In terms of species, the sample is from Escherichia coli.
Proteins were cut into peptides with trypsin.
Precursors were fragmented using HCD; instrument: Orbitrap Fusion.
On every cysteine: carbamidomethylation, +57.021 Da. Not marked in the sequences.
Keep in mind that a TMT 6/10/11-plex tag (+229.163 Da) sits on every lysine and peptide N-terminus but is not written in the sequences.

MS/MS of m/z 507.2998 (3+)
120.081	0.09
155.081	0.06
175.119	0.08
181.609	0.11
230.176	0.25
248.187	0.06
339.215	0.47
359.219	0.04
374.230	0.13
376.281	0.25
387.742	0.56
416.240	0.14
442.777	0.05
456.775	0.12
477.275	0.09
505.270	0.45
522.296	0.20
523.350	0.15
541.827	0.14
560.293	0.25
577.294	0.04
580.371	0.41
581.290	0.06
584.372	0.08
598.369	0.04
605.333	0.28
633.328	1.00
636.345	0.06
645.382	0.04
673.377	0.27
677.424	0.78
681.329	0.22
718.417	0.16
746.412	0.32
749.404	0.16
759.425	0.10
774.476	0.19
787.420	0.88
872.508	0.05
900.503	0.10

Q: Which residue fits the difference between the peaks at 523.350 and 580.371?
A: The residue mass of glycine (G) is 57.021, which matches the gap of 57.021.

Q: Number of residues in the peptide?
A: Number of residues: 10.

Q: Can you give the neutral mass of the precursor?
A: Mass (neutral) 1518.878 Da, computed as (m/z − 1.00728) × 3.

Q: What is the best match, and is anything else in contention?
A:
#1 SGMQLPPGFK | 0.99

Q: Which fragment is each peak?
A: 633.328 (b4), 677.424 (y4), 387.742 (y5(2+)), 339.215 (y4(2+)), 505.270 (b3), 580.371 (y3), 746.412 (b5), 605.333 (a4), 376.281 (y1), 774.476 (y5), 718.417 (a5), 523.350 (y2), 374.230 (b2), 477.275 (a3), 120.081 (immonium F), 155.081 (int. PG)